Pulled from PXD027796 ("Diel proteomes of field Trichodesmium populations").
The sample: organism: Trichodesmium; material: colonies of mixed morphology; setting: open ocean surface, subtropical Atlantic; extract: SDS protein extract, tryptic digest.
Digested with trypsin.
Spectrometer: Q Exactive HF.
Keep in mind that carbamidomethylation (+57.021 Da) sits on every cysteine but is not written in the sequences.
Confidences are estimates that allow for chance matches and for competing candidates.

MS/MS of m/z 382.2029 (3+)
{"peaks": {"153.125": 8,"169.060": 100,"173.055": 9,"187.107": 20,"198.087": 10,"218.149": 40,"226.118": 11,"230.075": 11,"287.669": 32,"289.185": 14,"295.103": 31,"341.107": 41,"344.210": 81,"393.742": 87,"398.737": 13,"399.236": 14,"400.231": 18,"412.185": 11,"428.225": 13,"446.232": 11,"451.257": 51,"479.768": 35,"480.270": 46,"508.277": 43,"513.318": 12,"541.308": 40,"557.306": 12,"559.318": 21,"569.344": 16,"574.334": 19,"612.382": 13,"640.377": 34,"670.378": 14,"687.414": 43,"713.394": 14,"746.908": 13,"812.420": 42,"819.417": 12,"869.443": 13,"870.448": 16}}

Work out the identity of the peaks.
169.06 b2-H2O | 393.74 y7²⁺ | 344.21 y6²⁺ | 451.26 y8²⁺ | 687.41 y6 | 508.28 y10²⁺ | 341.11 b4-H2O | 218.15 y2 | 479.77 y9²⁺ | 287.67 y5²⁺ | 574.33 y5 | 289.19 y3 | 399.24 internal-IRE | 670.38 y6-NH3 | 428.23 internal-REAA | 557.31 y5-NH3 | 230.08 internal-GGD | 173.06 internal-GD

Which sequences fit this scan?
#1 EGGDVIREAAK, 99%

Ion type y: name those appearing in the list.
y2, y3, y5, y6, y7, y8, y9 and y10.

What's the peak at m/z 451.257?
m/z 451.257 corresponds to y8²⁺, i.e. the last 8 residues (DVIREAAK), charge 2+.

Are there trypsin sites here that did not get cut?
1 skipped, after R7.

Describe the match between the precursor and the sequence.
The calculated m/z equals 382.2034; accordingly, the error equals -1.3 ppm.